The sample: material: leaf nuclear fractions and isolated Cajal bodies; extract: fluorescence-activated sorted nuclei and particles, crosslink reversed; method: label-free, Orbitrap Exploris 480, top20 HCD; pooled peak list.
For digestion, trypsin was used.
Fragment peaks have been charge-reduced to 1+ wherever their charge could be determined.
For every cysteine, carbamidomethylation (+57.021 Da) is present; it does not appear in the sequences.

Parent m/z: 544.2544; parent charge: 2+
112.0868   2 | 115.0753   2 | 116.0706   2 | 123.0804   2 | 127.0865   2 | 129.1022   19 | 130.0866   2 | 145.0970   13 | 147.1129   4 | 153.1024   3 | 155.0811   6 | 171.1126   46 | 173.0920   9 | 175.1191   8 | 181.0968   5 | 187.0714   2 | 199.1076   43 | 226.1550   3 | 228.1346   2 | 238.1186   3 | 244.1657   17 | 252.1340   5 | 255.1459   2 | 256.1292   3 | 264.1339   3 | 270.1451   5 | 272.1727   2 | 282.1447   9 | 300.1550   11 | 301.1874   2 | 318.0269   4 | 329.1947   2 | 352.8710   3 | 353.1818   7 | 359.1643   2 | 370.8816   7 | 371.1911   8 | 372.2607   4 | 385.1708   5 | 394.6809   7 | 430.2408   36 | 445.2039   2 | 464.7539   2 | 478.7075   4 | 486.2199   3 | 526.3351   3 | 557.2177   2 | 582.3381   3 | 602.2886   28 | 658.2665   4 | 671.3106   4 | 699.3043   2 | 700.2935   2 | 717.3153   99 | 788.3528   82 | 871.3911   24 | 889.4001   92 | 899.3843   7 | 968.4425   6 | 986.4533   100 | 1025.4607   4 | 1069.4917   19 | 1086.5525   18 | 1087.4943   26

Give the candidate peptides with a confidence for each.
TPTAN[Deamidated]GDTGPR
Confidence: secure, 99%

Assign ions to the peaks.
175.1191 (y1) | 272.1727 (y2) | 329.1947 (y3) | 430.2408 (y4) | 602.2886 (y6) | 717.3153 (y7) | 359.1643 (y7^2) | 788.3528 (y8) | 394.6809 (y8^2) | 889.4001 (y9) | 445.2039 (y9^2) | 986.4533 (y10) | 199.1076 (b2) | 300.1550 (b3) | 371.1911 (b4) | 486.2199 (b5) | 658.2665 (b7) | 255.1459 (y2-17) | 264.1339 (y5-18^2) | 699.3043 (y7-18) | 700.2935 (y7-17) | 871.3911 (y9-18) | 968.4425 (y10-18) | 181.0968 (b2-18) | 282.1447 (b3-18) | 353.1818 (b4-18) | 171.1126 (a2) | 1087.4943 (precursor) | 127.0865 (int GP-28) | 145.0970 (int TA-28) | 155.0811 (int GP) | 173.0920 (int TA) | 187.0714 (int AN[Deamidated]) | 238.1186 (int TGP-18) | 252.1340 (int PTA-18) | 256.1292 (int TGP) | 270.1451 (int PTA) | 385.1708 (int PTAN[Deamidated]) | 557.2177 (int PTAN[Deamidated]GD) | 112.0868 (imm(R-17))

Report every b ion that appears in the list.
b2, b3, b4, b5 and b7.

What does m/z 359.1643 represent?
The signal at m/z 359.1643 corresponds to y7^2, namely the last 7 residues (NGDTGPR), charge 2+.

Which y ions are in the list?
y1, y2, y3, y4, y6, y7, y8, y9 and y10.